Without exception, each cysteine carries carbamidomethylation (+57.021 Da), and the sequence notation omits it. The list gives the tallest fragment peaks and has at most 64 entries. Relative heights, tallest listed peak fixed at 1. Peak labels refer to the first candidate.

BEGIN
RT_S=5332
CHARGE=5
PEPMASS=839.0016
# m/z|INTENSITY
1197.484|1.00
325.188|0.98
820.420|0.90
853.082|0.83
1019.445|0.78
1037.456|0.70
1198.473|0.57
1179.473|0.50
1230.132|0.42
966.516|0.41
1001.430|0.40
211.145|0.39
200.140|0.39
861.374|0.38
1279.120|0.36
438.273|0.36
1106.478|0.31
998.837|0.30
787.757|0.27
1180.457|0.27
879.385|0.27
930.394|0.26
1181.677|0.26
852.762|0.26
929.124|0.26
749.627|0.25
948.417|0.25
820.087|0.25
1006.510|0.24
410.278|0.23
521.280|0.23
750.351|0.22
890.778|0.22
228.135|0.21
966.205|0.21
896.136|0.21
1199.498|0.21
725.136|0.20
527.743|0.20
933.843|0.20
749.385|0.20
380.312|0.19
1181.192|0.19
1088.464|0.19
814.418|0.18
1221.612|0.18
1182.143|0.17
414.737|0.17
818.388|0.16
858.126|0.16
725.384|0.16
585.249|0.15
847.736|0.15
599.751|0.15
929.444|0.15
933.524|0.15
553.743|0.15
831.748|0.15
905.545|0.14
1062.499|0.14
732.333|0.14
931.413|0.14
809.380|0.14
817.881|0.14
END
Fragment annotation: y3 at 380.312 | y21++ at 1279.120 | y21+++ at 853.082 | y22+++ at 890.778 | y25+++ at 998.837 | b7 at 750.351 | b8 at 879.385 | b10 at 1037.456 | b11 at 1197.484 | b15++ at 817.881 | y21-H3PO4++ at 1230.132 | b7-H2O at 732.333 | b8-H2O at 861.374 | b10-H2O at 1019.445 | b11-H2O at 1179.473 | int(PLN) at 325.188 | int(PLNL) at 438.273 | b15++ 13C at 818.388
Rank 1: EGPTDHLESACPLNLPLQNNHTAADM(+15.99)YLS(+79.97)PVR(+6.02)S(+79.97)PK(+4.03)K(+4.03) (favoured) / EGPTDHLESACPLNLPLQNNHT(+79.97)AADM(+15.99)YLSPVR(+6.02)S(+79.97)PK(+4.03)K(+4.03) (outside chance) / EGPTDHLESACPLNLPLQNNHTAADM(+15.99)Y(+79.97)LSPVR(+6.02)S(+79.97)PK(+4.03)K(+4.03) (outside chance)
Protein's organism: Homo sapiens

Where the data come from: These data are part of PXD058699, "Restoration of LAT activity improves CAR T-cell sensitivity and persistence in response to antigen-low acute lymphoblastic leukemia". The sample was taken from Homo sapiens. Recorded for this sample: strain: Jurkat (CD22BBz CAR clone) co-incubated with NALM6; material: cells; time: 15 min co-incubation; extract: phosphopeptides (TiO2 and Fe-NTA enrichment); fraction: high pH fraction 11. The digestion used trypsin. These are HCD spectra acquired on Q Exactive HF-X.